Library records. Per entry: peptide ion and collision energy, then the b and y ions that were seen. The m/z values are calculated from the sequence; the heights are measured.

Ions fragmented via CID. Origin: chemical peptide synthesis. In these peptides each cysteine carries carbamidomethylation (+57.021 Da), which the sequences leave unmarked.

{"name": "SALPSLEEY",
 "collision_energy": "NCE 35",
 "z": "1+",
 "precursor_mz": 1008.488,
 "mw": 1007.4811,
 "x": [311.124,369.213,440.166,456.245,553.250,569.329,640.282,698.372,737.335,827.415,850.419,921.456],
 "RelativeIntensity": [1,1,1,1,1,8,1,14,100,27,24,1],
 "ann": ["y2","b4","y3","b5","y4","b6","y5","b7","y6","b8","y7","y8"]}

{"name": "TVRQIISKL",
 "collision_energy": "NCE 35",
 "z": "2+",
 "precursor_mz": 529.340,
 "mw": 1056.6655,
 "x": [201.123,243.145,260.197,287.202,299.687,347.229,351.231,356.229,357.224,460.313,463.793,485.283,573.397,598.367,701.456,711.451,798.483,857.557,926.578],
 "RelativeIntensity": [2,19,3,1,1,6,1,1,2,2,100,2,1,7,1,29,27,1,15],
 "ann": ["b2","b4^2","y2","y5^2","b5^2","y3","y6^2","b6^2","b3","y4","b8^2","b4","y5","b5","y6","b6","b7","y7","b8"]}

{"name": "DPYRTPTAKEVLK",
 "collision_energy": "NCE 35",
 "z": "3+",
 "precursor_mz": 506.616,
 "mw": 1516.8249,
 "x": [147.113,180.136,213.087,260.197,266.629,308.705,317.153,344.224,359.265,365.680,376.150,394.747,416.203,443.274,451.722,488.308,493.798,515.769,532.251,571.848,580.291,616.403,629.825,633.299,653.380,686.367,687.440,701.906,730.352,788.488,831.400,885.540,902.437,986.588,1030.532,1142.689,1159.574],
 "RelativeIntensity": [9,1,8,12,4,9,13,22,25,7,9,10,21,42,15,66,9,7,23,54,44,47,55,48,100,70,90,17,2,21,15,14,32,1,3,1,3],
 "ann": ["y1","y3^2","b2","y2","b4^2","y5^2","b5^2","y6^2","y3","b6^2","b3","y7^2","b7^2","y8^2","b8^2","y4","y9^2","b9^2","b4","y10^2","b10^2","y5","b11^2","b5","y11^2","b12^2","y6","y12^2","b6","y7","b7","y8","b8","y9","b9","y10","b10"]}

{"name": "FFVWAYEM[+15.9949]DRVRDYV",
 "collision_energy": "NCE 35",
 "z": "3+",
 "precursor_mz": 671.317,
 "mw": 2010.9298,
 "x": [281.150,295.144,326.177,394.213,396.177,404.227,461.741,535.258,552.278,580.292,599.780,651.329,651.346,681.303,681.311,716.830,730.837,807.447,808.888,809.870,814.392,859.404,866.401,922.474,932.938,943.435,947.933,1069.510,1090.470,1205.497],
 "RelativeIntensity": [1,14,1,7,1,1,1,3,3,3,25,4,4,8,8,28,1,1,1,79,1,100,2,1,5,1,2,1,1,1],
 "ann": ["y2","b2","y5^2","b3","y3","y6^2","y7^2","y8^2","y4","b4","y9^2","b5","y5","b10^2","y10^2","y11^2","b11^2","y6","b12^2","y12^2","b6","y13^2","b13^2","y7","y14^2","b7","b14^2","y8","b8","b9"]}

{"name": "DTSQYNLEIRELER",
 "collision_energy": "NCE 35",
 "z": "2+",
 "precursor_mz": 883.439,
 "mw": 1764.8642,
 "x": [304.114,304.162,417.246,432.173,529.304,546.288,586.325,595.236,667.857,675.320,702.389,709.279,731.862,731.886,775.402,796.384,815.473,822.363,825.926,944.516,951.405,1057.600,1064.490,1171.643,1220.591,1334.706,1349.633,1462.717,1462.765,1549.797,1591.760,1650.845],
 "RelativeIntensity": [1,1,3,1,2,3,1,1,1,1,1,1,2,2,3,1,7,2,100,1,1,1,1,1,1,1,3,1,1,1,8,1],
 "ann": ["b3","y2","y3","b4","y8^2","y4","y9^2","b5","y10^2","b11^2","y5","b6","b12^2","y11^2","y12^2","b13^2","y6","b7","y13^2","y7","b8","y8","b9","y9","b10","y10","b11","b12","y11","y12","b13","y13"]}

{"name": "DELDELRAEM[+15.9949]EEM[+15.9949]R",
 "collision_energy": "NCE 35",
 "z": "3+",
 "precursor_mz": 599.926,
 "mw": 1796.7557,
 "x": [175.119,226.102,245.077,290.623,322.154,358.161,364.141,428.662,436.211,451.197,464.181,473.188,536.251,542.232,580.240,602.230,609.769,663.295,674.290,715.314,720.808,727.275,738.812,777.350,812.329,856.318,871.416,927.355,942.453,1071.495,1083.456,1218.531],
 "RelativeIntensity": [1,1,21,1,1,7,1,2,2,2,1,5,4,13,5,1,1,17,2,3,62,5,1,100,2,2,1,2,1,2,1,1],
 "ann": ["y1","y3^2","b2","y4^2","y2","b3","y5^2","y6^2","b7^2","y3","y7^2","b4","b9^2","y8^2","y4","b5","b10^2","y10^2","b11^2","b6","y11^2","y5","b12^2","y12^2","b13^2","y6","b7","y7","b8","b9","y8","b10"]}